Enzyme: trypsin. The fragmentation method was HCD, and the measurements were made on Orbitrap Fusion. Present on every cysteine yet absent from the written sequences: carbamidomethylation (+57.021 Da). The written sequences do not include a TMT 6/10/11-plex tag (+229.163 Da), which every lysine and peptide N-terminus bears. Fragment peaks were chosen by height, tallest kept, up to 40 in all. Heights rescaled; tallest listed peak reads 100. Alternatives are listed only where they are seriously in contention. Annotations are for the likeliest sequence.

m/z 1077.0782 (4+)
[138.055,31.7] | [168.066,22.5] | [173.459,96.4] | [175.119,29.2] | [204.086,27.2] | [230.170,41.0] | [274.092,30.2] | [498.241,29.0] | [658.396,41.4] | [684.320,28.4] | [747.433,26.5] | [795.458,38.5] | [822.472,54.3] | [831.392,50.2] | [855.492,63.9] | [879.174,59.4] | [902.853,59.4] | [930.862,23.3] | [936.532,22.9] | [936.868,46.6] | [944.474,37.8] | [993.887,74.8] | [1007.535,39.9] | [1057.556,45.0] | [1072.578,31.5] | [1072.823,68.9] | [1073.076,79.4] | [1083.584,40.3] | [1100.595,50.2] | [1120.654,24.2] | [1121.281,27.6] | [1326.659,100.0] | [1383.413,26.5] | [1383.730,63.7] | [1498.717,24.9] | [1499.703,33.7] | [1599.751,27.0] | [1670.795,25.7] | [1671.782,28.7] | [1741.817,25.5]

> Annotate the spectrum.
y_1+ +R (175.119); y_4+ +AHD (498.241); y_5+ +W (684.320); y_6+ +F (831.392); y_7+ +I (944.474); y_8+ +I (1057.556); y_11+ +GPD (1326.659); y_13+ +GD (1498.717); y_14+ +T (1599.751); y_15+ +A (1670.795); y_16+ +A (1741.817); b_4+ (658.396); b_5+ +H (795.458); b_7+ +PD (1007.535); b_13++ (1120.654); b_13+++ (747.433); b_15+++ +PQ (822.472); b_16+++ +V (855.492); b_17+++ +A (879.174); b_18+++ +A (902.853); b_19+++ +T (936.532); b_21+++ +GD (993.887); b_24+++ +GPD (1083.584); b_25+++ +I (1121.281); parent-H2O++++ (1072.578); parent-NH3++++ (1072.823); whole tag (230.170); b_19+++ M+1 (936.868); parent-NH3++++ M+1 (1073.076)

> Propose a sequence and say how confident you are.
VTVEHPDKLEEKFPQVAATGDGPDIIFWAHDR, 99%

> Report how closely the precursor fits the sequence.
theoretical_mz=1077.0782; error=0.0 ppm.